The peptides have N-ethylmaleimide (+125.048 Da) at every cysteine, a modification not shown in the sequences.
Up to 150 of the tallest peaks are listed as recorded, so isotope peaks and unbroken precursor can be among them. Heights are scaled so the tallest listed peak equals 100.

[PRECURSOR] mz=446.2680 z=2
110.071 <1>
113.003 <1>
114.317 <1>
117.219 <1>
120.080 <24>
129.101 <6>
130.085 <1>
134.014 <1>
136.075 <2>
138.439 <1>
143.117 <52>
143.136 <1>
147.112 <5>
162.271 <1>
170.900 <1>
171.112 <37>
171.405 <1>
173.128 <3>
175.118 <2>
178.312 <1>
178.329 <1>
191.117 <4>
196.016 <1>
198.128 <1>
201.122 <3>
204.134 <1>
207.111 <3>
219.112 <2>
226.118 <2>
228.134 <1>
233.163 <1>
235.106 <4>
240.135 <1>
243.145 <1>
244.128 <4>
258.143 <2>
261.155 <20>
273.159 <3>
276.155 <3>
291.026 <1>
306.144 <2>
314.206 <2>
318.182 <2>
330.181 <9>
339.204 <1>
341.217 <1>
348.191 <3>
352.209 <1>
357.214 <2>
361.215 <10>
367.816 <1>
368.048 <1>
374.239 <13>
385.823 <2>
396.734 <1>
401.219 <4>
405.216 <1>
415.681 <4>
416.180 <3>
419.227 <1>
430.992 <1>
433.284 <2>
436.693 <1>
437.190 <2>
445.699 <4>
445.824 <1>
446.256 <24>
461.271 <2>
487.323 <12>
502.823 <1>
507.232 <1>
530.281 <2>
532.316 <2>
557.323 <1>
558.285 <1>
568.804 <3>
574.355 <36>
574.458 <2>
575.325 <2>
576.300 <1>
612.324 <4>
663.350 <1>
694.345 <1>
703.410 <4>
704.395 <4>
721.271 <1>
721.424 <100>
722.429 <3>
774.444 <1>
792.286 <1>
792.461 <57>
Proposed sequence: VAFSLLNK, probability 99%
Mass error: -1.2 ppm | Explained intensity: 81% | Backbone bonds with an ion: 7 of 7 | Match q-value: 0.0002 | Neutral mass: 890.521 Da
Assignments:
147.112	y1
261.155	y2
374.239	y3
487.323	y4
574.355	y5
721.424	y6
361.215	y6^2+
792.461	y7
396.734	y7^2+
171.112	b2
318.182	b3
405.216	b4
129.101	y1-H2O
130.085	y1-NH3
243.145	y2-H2O
244.128	y2-NH3
357.214	y3-NH3
557.323	y5-NH3
703.410	y6-H2O
704.395	y6-NH3
352.209	y6-H2O^2+
774.444	y7-H2O
143.117	a2
173.128	internal SL-CO
191.117	internal AF-CO
201.122	internal SL
207.111	internal FS-CO
219.112	internal AF
228.134	internal LN
235.106	internal FS
306.144	internal AFS
314.206	internal SLL
330.181	internal FSL-H2O
341.217	internal LLN
348.191	internal FSL
419.227	internal AFSL
461.271	internal FSLL
120.080	Imm-F
722.429	y6 isotope

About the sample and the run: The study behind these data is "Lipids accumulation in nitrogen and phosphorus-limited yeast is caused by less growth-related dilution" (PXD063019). Species listed for the study: Yarrowia lipolytica and Rhodotorula toruloides. Recorded for this sample: strain: IFO0880; material: cells; method: label-free data-dependent acquisition, Orbitrap Fusion Lumos. The proteins were cleaved with trypsin. Precursor fragmentation: HCD.